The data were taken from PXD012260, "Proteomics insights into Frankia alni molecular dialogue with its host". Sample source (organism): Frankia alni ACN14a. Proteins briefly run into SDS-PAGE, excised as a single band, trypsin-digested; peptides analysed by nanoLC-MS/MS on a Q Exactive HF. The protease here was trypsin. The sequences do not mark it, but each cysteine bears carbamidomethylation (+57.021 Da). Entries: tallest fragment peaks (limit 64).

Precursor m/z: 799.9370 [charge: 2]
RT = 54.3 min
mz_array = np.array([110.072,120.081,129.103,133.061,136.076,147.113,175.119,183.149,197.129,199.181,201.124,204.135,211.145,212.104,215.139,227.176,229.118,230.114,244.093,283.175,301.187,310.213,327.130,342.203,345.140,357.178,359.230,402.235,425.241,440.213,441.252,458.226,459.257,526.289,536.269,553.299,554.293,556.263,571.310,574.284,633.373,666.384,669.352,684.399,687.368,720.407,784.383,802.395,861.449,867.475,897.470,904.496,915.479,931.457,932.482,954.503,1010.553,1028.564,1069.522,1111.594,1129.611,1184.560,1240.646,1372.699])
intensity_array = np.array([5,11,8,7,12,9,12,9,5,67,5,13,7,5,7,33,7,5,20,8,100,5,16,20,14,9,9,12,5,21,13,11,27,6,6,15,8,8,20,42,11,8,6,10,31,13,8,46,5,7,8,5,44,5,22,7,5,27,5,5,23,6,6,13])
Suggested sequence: LLDQTLIDLDGTPGK
Match confidence: almost certain, 99%
Mass error: +2.0 ppm | Intensity explained: 76% | Cleavages seen: 13 of 14 | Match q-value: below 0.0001 | Protein match: Enolase (eno, Q0RCG8) | Location: 88-102 | Neutral mass: 1597.859 Da | Order not fixed by the main ion series: none
Labelled peaks: {"129.103": "y1-H2O", "147.113": "y1", "197.129": "internal TL-H2O", "199.181": "a2", "201.124": "internal LD-CO", "204.135": "y2", "212.104": "internal QT-H2O", "215.139": "internal TL", "227.176": "b2", "229.118": "internal LD", "230.114": "internal QT", "244.093": "internal DQ", "283.175": "y3-H2O", "301.187": "y3", "327.130": "internal DQT-H2O", "342.203": "b3", "345.140": "internal DQT", "357.178": "internal LDQ", "402.235": "y4", "458.226": "internal LDQT", "459.257": "y5", "553.299": "b5-H2O", "571.310": "b5", "574.284": "y6", "666.384": "b6-H2O", "669.352": "y7-H2O", "684.399": "b6", "687.368": "y7", "784.383": "y8-H2O", "802.395": "y8", "897.470": "y9-H2O", "915.479": "y9", "1010.553": "y10-H2O", "1028.564": "y10", "1111.594": "y11-H2O", "1129.611": "y11", "1240.646": "y12-NH3", "1372.699": "y13"}
Likely co-fragmented peptide: VYVERDVAPLADDSFSPTFLR (3+), giving y1 175.119, y5 633.373, y6 720.407, b7 861.449, y7 867.475, b8 932.482, y8 954.503, y10 1184.560